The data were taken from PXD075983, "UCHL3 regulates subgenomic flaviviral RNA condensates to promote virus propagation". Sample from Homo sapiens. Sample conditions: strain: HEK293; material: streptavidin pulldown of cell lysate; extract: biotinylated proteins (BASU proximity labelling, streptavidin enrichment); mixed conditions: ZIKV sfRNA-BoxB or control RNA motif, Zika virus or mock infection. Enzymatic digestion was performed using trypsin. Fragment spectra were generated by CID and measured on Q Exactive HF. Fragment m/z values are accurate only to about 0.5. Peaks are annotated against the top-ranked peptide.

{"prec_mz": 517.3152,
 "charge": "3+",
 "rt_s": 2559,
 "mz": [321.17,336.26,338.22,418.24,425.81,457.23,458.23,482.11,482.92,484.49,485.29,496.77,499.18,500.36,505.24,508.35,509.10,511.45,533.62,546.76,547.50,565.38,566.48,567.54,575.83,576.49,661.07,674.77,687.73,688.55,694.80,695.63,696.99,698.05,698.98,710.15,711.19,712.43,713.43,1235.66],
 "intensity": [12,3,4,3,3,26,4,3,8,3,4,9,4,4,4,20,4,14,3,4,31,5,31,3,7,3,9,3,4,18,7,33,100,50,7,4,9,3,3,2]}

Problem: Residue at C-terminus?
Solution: That is arginine (R).

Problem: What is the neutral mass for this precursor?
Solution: Taking the proton mass 1.00728 off the m/z and then multiplying by 3 gives 1548.924 Da.

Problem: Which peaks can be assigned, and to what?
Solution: 457.23 y4, 566.48 y7++, 418.24 b1, 425.81 b2++, 482.92 b3++, 547.50 b4++, 575.83 b5++, 688.55 b7++, 511.45 parent-H2O+++, 458.23 y4 13C

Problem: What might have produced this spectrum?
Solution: (+304.21)-LK(+304.21)NEGPQR [confident]